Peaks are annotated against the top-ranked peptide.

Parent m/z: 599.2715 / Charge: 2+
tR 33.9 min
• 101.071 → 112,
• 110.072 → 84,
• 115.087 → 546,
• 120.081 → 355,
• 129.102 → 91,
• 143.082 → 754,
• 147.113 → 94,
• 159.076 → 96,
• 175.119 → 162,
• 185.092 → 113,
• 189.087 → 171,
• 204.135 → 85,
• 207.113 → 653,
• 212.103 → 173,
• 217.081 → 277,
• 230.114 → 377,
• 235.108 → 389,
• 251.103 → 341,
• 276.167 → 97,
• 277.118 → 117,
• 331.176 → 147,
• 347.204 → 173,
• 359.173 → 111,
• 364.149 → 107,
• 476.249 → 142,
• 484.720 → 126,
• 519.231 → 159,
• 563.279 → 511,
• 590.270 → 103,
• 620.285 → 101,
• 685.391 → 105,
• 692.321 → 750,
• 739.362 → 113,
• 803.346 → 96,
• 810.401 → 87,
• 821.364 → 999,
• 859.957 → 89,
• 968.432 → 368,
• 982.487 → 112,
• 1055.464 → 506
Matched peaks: 175.12 -> y1; 276.17 -> y2; 347.20 -> y3; 476.25 -> y4; 563.28 -> y5; 692.32 -> y6; 821.36 -> y7; 968.43 -> y8; 484.72 -> y8^2; 1055.46 -> y9; 143.08 -> b2; 230.11 -> b3; 803.35 -> y7-H2O; 519.23 -> y9-H2O^2; 212.10 -> b3-H2O; 359.17 -> b4-H2O; 115.09 -> a2; 590.27 -> precursor-H2O^2; 159.08 -> int. AS; 189.09 -> int. ES-CO; 207.11 -> int. SF-CO; 217.08 -> int. ES; 235.11 -> int. SF; 277.12 -> int. FE; 364.15 -> int. SFE; 120.08 -> imm F
Proposed sequence: AASFEESEATR
Posterior probability: 99%
Calculated monoisotopic mass: 1196.5309 Da
Error: -2.1 ppm
Share of listed intensity explained: 83%
Backbone bonds with an ion: 9 of 10
Organism: Pristionchus pacificus
Order not shown by the fragments: none

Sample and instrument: The study covers Caenorhabditis briggsae and Pristionchus pacificus. The sample: material: whole animals (gravid adults); genotype: wild type; treatment: IgG control (rabbit IgG); time: adult; extract: immunoprecipitation. The proteins were cleaved with trypsin. Acquisition details: instrument Q Exactive Plus, fragmentation HCD.